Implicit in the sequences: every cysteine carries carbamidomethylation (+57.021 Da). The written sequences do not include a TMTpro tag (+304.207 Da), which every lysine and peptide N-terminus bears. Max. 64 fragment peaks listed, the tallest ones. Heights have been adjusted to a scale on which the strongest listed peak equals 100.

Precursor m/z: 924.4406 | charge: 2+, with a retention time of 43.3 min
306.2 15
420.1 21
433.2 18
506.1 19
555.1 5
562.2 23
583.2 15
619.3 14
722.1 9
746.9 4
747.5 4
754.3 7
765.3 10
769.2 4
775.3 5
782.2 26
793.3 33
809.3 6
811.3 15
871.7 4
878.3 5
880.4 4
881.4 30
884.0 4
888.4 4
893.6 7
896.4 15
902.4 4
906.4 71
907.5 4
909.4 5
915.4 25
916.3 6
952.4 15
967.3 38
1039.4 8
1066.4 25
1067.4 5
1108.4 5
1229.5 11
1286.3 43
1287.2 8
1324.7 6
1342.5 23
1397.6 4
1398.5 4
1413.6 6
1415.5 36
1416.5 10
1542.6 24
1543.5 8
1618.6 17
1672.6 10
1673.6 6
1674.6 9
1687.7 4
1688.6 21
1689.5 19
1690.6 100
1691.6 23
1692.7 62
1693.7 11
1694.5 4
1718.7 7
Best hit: QEGYVASSSEAEMR [99%]
Theoretical neutral mass: 1846.8692 Da; Mass error: -1.4 ppm; Share of listed intensity explained: 50%; Backbone bonds with an ion: 12 of 13; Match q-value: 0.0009; Protein: Titin (TTN, Q8WZ42); Measured neutral mass: 1846.867 Da
Assignments:
ion	m/z
y2	306.2
y4	506.1
y6	722.1
y7	809.3
y8	896.4
y9	967.3
y10	1066.4
y11	1229.5
y12	1286.3
y13	1415.5
b1	433.2
b2	562.2
b3	619.3
b4	782.2
b5	881.4
b6	952.4
b7	1039.4
b10	1342.5
b11	1413.6
b12	1542.6
b13	1673.6
y8-H2O	878.3
y13-H2O	1397.6
b4-NH3	765.3
b8-H2O	1108.4
b10-H2O	1324.7
a4	754.3
p-H2O²⁺	915.4
y10 isotope	1067.4
y12 isotope	1287.2
y13 isotope	1416.5
b12 isotope	1543.5

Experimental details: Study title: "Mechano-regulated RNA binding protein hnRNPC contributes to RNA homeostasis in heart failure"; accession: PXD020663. The origin of the sample is Homo sapiens. The proteins were cleaved with trypsin. Fragmentation: CID; instrument: Orbitrap Fusion Lumos. Low-resolution MS/MS; allow 0.5 m/z on fragment masses.